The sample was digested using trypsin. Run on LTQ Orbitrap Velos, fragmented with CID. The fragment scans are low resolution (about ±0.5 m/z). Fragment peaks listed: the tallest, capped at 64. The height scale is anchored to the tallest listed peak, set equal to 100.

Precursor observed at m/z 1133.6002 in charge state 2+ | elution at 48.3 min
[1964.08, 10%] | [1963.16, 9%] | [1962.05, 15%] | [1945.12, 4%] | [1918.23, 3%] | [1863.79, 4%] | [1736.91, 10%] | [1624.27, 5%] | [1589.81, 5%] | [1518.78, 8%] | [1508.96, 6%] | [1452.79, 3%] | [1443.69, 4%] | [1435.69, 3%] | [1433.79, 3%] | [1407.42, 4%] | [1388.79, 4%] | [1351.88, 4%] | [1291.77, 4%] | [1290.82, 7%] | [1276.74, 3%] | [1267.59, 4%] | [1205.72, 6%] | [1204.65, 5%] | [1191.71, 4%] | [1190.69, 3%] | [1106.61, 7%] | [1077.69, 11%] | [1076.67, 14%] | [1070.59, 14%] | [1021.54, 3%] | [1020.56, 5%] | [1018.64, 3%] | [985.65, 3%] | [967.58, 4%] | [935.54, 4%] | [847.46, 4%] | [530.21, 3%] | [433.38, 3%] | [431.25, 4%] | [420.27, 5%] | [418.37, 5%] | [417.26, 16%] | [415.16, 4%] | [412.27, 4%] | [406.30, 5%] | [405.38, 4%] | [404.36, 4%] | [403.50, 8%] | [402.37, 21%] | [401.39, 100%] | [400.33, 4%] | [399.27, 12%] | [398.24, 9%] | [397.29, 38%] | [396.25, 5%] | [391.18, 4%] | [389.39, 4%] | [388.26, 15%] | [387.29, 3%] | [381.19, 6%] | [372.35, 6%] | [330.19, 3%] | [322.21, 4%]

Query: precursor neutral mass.
That works out to 2265.186 Da: (m/z − 1.00728) × 2.

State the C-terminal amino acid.
Arginine (R)

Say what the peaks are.
401.39 is y3 +LLR; 1076.67 is y9; 415.16 is b4; 1190.69 is b8; 1736.91 is b13; 397.29 is b4-H2O; 1589.81 is b12-H2O; 1962.05 is b15-NH3; 387.29 is a4; 398.24 is b4-H2O M+1; 402.37 is y3 M+1; 1077.69 is y9 M+1; 1963.16 is b15-NH3 M+1

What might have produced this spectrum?
[+42.0106]-ASTLDLDK[+304.2054]GC[+57.0215]TVEELLR (0.99)

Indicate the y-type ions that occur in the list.
y3 and y9.